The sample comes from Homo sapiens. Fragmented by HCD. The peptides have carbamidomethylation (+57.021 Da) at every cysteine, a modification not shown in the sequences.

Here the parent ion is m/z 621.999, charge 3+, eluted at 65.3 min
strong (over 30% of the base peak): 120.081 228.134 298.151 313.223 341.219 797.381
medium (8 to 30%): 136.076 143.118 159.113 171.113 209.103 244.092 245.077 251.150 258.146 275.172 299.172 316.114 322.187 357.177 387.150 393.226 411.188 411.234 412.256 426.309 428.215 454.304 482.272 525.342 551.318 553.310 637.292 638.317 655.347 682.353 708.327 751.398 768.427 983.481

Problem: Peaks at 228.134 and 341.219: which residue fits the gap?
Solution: Gap of 113.085 observed, consistent with residue mass 113.084 for leucine or isoleucine (L/I).

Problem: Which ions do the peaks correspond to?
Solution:
y3	298.151
y4	411.234
y5	482.272
y6	553.310
y7	682.353
y8	797.381
y10	983.481
b2	171.113
b3	228.134
b4	341.219
b5	454.304
b6	525.342
b8	768.427
y4-H2O	393.226
b8-NH3	751.398
a2	143.118
a4	313.223
a5	426.309
int(HA)	209.103
int(NE)	244.092
int(DE)	245.077
int(LH)	251.150
int(LAN)	299.172
int(DEA)	316.114
int(ALH)	322.187
int(NEL)	357.177
int(DEAA)	387.150
int(ILAN)	412.256
int(LANE)	428.215

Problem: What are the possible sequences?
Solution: IGGILANELSVDEAALHAA, probability 99%